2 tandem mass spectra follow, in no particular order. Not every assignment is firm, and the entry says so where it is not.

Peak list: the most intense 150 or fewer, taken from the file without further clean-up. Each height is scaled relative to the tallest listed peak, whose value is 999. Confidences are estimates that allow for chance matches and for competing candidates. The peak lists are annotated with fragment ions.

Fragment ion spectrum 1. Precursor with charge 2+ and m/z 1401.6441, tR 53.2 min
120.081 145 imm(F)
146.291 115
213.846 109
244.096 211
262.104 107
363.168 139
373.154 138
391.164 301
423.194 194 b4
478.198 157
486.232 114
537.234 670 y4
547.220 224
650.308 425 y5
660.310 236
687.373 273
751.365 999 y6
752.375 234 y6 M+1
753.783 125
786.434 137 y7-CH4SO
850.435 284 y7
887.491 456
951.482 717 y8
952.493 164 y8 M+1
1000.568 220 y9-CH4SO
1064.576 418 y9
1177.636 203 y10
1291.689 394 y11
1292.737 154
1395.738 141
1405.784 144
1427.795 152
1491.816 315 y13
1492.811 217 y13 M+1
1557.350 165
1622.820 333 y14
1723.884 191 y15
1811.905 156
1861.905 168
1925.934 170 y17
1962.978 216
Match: TSSFS[+79.9663]SVTDSTMSLNIITVTLNM[+15.9949]EK 20% or TSS[+79.9663]FSSVTDSTMSLNIITVTLNM[+15.9949]EK 20% or TSSFSS[+79.9663]VTDSTMSLNIITVTLNM[+15.9949]EK 20% or TS[+79.9663]SFSSVTDSTMSLNIITVTLNM[+15.9949]EK 15%
The peaks do not settle the modification site.

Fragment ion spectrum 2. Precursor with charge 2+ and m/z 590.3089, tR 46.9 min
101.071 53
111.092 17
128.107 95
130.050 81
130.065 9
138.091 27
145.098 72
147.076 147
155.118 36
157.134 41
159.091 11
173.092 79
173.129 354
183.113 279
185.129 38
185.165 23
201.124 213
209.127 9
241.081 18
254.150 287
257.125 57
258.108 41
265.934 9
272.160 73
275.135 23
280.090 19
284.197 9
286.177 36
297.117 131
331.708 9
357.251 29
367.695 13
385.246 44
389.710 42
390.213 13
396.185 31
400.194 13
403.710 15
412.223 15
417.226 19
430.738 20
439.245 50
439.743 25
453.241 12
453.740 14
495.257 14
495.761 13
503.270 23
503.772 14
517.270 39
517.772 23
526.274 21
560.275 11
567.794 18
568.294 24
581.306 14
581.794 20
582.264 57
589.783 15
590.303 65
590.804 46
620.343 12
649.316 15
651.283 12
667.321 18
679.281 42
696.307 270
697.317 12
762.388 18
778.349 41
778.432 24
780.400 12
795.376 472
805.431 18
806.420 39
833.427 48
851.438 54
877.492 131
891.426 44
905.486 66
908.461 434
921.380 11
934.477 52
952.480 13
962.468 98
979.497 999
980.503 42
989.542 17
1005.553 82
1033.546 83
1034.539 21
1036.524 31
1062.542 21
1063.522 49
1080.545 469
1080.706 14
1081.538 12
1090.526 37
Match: no peptide assigned

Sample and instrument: Taxonomy: Homo sapiens. Digestion enzyme: trypsin. The fragmentation method was HCD, and the measurements were made on LTQ Orbitrap Elite.